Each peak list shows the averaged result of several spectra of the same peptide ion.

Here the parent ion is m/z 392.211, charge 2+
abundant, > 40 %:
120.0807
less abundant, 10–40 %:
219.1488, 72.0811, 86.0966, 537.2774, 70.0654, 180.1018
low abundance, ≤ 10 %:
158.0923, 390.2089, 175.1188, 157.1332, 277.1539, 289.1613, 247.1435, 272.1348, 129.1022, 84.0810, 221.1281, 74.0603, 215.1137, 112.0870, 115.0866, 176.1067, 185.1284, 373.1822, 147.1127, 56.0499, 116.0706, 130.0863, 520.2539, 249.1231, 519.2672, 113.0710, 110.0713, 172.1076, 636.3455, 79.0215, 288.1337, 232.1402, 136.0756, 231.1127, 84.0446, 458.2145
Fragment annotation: 175.1188 (y1 +R), 232.1402 (y2 +G), 289.1613 (y3 +G), 390.2089 (y4 +T), 537.2774 (y5 +F), 636.3455 (y6 +V), 247.1435 (b2 +FV), 158.0923 (y1-NH3), 215.1137 (y2-NH3), 272.1348 (y3-NH3), 373.1822 (y4-NH3), 519.2672 (y5-H2O), 520.2539 (y5-NH3), 219.1488 (a2), 221.1281 (internal-FT-CO), 231.1127 (internal-FT-H2O), 249.1231 (internal-FT), 72.0811 (V immonium), 74.0603 (T immonium), 112.0870 (R-NH3 immonium), 120.0807 (F immonium)
Sequences that fit:
  FVFTGGR (99%)
Matched intensity: 72%
Cleavages seen: 6 of 6

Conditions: The biological source of the sample is Escherichia coli. Peptides were fragmented with HCD.